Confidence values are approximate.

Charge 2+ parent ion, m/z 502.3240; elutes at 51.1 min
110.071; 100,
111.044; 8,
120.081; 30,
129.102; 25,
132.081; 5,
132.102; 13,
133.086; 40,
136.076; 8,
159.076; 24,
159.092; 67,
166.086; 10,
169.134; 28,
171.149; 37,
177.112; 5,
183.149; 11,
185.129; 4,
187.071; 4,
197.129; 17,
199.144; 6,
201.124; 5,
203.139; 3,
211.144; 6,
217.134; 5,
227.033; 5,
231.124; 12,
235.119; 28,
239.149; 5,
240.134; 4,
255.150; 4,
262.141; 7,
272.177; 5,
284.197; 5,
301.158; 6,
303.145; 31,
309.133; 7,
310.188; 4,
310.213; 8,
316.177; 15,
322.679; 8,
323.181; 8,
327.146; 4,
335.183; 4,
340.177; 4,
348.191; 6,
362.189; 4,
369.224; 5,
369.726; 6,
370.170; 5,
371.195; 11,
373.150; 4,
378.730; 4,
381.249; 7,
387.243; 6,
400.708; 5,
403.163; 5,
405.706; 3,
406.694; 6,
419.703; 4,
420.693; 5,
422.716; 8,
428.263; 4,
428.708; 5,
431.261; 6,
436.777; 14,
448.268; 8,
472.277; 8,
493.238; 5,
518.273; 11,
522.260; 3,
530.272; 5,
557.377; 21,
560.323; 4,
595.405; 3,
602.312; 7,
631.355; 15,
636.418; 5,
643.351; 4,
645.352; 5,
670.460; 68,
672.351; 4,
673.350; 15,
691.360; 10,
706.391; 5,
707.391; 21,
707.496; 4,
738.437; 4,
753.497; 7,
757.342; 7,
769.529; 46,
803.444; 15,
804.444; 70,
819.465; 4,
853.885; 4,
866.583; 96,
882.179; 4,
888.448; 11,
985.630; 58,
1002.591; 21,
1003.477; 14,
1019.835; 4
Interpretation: HPVLAVRVL
Assignment confidence: 99%
Bonds covered: 6 of 8; Protein match: DENN domain-containing protein 4C (DENND4C, Q5VZ89); Residues: 835-843
Fragment ions: [(110.071, "imm H"), (866.583, "y(8)"), (670.460, "y(6)"), (769.529, "y(7)"), (235.119, "b(2)"), (557.377, "y(5)"), (316.177, "b(3)-H2O"), (436.777, "b(8)^2"), (132.102, "y(1)"), (310.213, "internal PVL"), (381.249, "internal PVLA"), (387.243, "b(7)^2"), (636.418, "internal PVLAVR"), (284.197, "internal VLA"), (378.730, "b(7)-NH3^2"), (428.263, "b(8)-NH3^2")]

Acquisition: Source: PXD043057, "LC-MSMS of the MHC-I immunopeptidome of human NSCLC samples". In terms of species, the sample is from Homo sapiens. Sample details: material: lung tumor tissue; clinical group: non-small cell lung carcinoma; extract: MHC class I immunoprecipitation (W6/32), eluted peptides. No protease step here; the peptides were measured undigested. Recorded on orbitrap.